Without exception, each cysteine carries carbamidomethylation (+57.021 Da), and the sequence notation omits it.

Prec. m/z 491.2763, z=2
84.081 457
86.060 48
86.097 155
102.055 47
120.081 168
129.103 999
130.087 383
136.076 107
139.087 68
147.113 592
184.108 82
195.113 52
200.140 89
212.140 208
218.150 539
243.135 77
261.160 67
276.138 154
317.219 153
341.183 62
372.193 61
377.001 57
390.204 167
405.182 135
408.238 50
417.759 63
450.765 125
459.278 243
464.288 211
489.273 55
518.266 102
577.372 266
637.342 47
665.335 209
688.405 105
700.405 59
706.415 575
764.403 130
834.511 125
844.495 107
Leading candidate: M(+15.99)KEIFVAK [0.99]
Calculated monoisotopic mass: 980.5365 Da
Precursor error: +1.6 ppm
Explained intensity: 91%
Bonds covered: 7 of 7
Observed mass: 980.538 Da
Order taken from the database: none
Labelled peaks: y1-18 129.103, y1 147.113, y6 706.415, y2 218.150, Imm-K-17 84.081, y1-17 130.087, y5 577.372, precursor-64^2+ 459.278, y4 464.288, b5 665.335, b2-64 212.140, Imm-F 120.081, internal EIF 390.204, Imm-L/I 86.097, b2 276.138, y3 317.219, b3 405.182, b6 764.403, y7 834.511, y6-18 688.405, b4 518.266, y2-18 200.140, internal EI 243.135, internal IF 261.160, y7^2+ 417.759, b3-64 341.183, internal EIF-18 372.193, b6-64 700.405, internal EIFV 489.273, a5 637.342, Imm-E 102.055

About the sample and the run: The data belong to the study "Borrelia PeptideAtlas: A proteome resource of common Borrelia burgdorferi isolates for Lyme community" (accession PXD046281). In terms of species, the sample is from Borreliella burgdorferi. Recorded for this sample: run type: fraction series; strain: B31-5A4; extract: total proteome, high pH reversed-phase fractionation; fraction: fraction 1.